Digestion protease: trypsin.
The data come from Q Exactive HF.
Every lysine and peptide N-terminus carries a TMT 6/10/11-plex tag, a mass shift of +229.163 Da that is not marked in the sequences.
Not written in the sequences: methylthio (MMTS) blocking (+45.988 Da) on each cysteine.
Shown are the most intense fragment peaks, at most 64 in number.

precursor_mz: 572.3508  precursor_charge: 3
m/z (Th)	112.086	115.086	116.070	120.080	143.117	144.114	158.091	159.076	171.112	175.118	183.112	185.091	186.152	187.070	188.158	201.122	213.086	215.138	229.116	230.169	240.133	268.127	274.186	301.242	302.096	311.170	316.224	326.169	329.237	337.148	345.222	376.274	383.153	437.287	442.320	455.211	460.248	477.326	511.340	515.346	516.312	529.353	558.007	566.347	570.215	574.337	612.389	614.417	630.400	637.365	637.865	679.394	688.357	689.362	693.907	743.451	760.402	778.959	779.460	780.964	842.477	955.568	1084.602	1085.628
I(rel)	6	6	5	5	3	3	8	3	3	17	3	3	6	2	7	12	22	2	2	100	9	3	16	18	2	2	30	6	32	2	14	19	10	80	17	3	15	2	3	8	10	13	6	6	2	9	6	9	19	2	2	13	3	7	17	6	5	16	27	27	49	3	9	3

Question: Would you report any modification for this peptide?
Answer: No modifications to list.

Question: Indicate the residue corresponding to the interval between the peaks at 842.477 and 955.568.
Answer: Here the gap is 113.091, a match for leucine or isoleucine (L/I) with its residue mass of 113.084.

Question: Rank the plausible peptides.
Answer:
  VLSTPDLEVRK - 0.99

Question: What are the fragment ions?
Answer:
  112.086 R-NH3 immonium
  183.112 int. LS-H2O
  185.091 int. PD-CO
  201.122 int. LS
  213.086 int. PD
  229.116 int. DL
  230.169 whole tag
  301.242 a_1
  316.224 y_3^2+
  326.169 int. PDL
  329.237 b_1
  376.274 y_1
  437.287 y_5^2+
  442.320 b_2
  455.211 int. PDLE
  511.340 b_3-H2O
  515.346 y_2-NH3
  529.353 b_3
  566.347 parent-H2O^3+
  612.389 b_4-H2O
  614.417 y_3-NH3
  630.400 b_4
  637.365 y_9^2+
  637.865 y_9^2+ isotope
  693.907 y_10^2+
  743.451 y_4-NH3
  842.477 b_6
  955.568 b_7
  1084.602 b_8

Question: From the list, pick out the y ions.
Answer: y1, y3, y5, y9 and y10.

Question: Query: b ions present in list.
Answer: b1, b2, b3, b4, b6, b7 and b8.

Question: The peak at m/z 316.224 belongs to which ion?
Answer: The peak at m/z 316.224 is assigned to y_3^2+, which represents the last 3 residues (VRK), charge 2+.

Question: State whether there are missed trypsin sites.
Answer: Cleavage did not occur after R10; the total is 1.